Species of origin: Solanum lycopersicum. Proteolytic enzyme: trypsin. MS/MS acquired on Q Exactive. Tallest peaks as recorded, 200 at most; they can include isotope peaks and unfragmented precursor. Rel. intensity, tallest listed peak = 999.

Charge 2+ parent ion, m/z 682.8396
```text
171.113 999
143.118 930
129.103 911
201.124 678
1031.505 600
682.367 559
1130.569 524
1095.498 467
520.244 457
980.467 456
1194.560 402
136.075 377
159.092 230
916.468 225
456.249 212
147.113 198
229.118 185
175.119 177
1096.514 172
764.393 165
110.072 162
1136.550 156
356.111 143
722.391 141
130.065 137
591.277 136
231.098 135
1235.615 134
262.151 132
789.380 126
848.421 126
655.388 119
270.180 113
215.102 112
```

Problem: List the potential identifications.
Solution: AVVDSEM(ox)EILSR (secure)

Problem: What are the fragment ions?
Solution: y1 = 175.119, y2 = 262.151, y6 = 764.393, y8 = 980.467, y9 = 1095.498, y10 = 1194.560, b2 = 171.113, b3 = 270.180, y8-CH4SO = 916.468, y10-CH4SO = 1130.569, a2 = 143.118

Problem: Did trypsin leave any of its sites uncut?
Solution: No missed sites.

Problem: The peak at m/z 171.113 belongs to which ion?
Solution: The signal at m/z 171.113 corresponds to b2, namely the first 2 residues (AV), charge 1+.